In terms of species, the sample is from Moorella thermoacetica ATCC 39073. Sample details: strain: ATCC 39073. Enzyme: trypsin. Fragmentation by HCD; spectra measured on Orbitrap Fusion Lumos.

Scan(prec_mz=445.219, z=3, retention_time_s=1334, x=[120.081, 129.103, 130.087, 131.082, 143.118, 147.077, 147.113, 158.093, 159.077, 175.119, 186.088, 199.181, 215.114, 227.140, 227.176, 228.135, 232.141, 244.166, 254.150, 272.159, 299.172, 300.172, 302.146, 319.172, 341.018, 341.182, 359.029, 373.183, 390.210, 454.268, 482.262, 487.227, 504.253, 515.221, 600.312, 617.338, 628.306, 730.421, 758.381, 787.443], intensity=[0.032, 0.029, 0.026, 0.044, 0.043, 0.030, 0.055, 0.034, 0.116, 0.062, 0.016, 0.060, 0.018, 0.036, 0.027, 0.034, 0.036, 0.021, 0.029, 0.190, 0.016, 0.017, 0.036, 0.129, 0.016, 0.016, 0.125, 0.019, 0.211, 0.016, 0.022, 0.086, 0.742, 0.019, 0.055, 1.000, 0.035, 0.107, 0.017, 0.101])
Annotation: {"147.113": "y1", "129.103": "y1-H2O", "130.087": "y1-NH3", "147.077": "a2", "120.081": "immonium F"}
Shortlist: {"SSFNDHEGTLVK": "60%"}
Neutral mass: 1332.635 Da
Probably co-isolated: TGILNASGR/2 at m/z 444.75, with b2 159.077, y1 175.119, y2 232.141, b3 272.159, y3 319.172, y4 390.210, y5 504.253, y6 617.338, y7 730.421, y8 787.443